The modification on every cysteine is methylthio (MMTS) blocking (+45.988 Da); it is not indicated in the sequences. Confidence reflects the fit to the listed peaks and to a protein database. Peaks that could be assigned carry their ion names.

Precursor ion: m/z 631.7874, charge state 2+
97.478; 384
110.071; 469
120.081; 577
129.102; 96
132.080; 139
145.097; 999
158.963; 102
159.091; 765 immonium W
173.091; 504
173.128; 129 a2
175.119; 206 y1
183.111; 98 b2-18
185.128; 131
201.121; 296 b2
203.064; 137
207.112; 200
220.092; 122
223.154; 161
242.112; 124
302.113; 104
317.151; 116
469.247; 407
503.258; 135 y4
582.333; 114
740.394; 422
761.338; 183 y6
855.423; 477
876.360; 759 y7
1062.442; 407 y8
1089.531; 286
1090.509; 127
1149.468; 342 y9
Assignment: ISWDEEEQAR (0.99)
Modifications: none
Calculated mass: 1261.5575 Da
Intensity explained: 35%
Cleavages seen: 6 of 9
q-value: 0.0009
Observed mass: 1261.560 Da
Order not shown by the fragments: E7-A9

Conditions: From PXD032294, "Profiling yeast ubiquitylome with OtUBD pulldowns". Source organism: Saccharomyces cerevisiae. The sample: material: whole cell lysate, affinity pulldown eluate; medium: YPD; time: mid-exponential phase. The digest was prepared with trypsin. What were the spectra measured on? Q Exactive.